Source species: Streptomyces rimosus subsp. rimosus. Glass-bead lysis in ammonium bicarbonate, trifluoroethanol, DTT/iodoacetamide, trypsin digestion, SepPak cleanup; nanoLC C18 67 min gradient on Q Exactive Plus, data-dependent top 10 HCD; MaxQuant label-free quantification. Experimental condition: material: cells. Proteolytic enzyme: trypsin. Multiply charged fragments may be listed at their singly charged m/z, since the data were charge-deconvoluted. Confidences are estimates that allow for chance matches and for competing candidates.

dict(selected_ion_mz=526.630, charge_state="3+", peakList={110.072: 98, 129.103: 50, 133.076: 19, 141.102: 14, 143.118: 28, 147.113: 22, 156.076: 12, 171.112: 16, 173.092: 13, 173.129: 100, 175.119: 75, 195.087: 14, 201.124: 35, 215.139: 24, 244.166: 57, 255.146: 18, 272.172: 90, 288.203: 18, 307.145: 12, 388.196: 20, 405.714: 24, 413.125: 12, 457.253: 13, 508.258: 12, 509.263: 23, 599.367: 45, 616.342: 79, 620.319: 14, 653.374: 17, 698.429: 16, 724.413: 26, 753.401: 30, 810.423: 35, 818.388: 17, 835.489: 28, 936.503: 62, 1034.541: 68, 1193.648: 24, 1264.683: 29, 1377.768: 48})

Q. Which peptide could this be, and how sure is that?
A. TVLATEQHVGAAKPR
Assignment confidence: high

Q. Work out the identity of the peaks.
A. 173.129 is a2 | 110.072 is immonium H | 272.172 is y2 | 175.119 is y1 | 1377.768 is y13 | 599.367 is y6 | 201.124 is b2 | 1264.683 is y12 | 835.489 is y8 | 1193.648 is y11 | 255.146 is y2-NH3 | 698.429 is y7 | 173.092 is int(AT)